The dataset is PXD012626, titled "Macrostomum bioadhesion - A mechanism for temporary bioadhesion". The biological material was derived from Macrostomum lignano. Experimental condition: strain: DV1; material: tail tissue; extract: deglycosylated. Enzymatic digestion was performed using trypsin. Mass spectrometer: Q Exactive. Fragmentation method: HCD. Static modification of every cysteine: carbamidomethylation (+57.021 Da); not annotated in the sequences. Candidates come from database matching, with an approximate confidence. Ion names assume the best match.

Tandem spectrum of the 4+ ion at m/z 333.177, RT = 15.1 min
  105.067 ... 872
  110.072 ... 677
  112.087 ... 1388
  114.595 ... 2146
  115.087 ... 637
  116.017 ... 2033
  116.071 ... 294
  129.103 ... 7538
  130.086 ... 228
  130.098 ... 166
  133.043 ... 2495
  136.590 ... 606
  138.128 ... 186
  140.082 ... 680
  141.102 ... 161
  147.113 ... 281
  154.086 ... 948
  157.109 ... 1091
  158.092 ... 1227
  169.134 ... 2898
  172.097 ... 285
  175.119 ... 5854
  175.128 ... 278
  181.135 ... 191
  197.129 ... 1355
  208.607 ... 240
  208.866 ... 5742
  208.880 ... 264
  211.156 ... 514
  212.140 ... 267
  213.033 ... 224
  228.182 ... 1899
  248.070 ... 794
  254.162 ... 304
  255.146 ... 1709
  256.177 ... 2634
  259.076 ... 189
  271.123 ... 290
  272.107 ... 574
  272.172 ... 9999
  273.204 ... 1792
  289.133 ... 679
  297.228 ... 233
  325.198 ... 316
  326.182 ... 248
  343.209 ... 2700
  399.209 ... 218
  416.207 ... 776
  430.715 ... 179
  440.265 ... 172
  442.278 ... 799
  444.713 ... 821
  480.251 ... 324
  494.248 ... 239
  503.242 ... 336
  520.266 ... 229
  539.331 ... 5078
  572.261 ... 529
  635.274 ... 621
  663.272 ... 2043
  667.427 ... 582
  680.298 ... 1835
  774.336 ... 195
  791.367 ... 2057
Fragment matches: y1 175.119 | y2 272.172 | y2²⁺ 136.590 | y3 343.209 | y4 442.278 | y5 539.331 | y6 667.427 | b2 256.177 | b3 416.207 | b3²⁺ 208.607 | b4 503.242 | b5 663.272 | b6 791.367 | b7²⁺ 444.713 | b8²⁺ 494.248 | y1-H2O 157.109 | y1-NH3 158.092 | y2-H2O 254.162 | y2-NH3 255.146 | y3-H2O 325.198 | y3-NH3 326.182 | b6-NH3 774.336 | a2 228.182 | a5 635.274 | int(PV-CO) 169.134 | int(PV) 197.129 | int(CS) 248.070 | int(CK) 289.133 | immonium R-NH3 112.087 | immonium C(cam) 133.043
Assignment: RVCSCKPVAPR 99%
Modifications: only the fixed ones
Intensity explained: 63%
Precursor neutral mass: 1328.679 Da
Order not fixed by the main ion series: R1-V2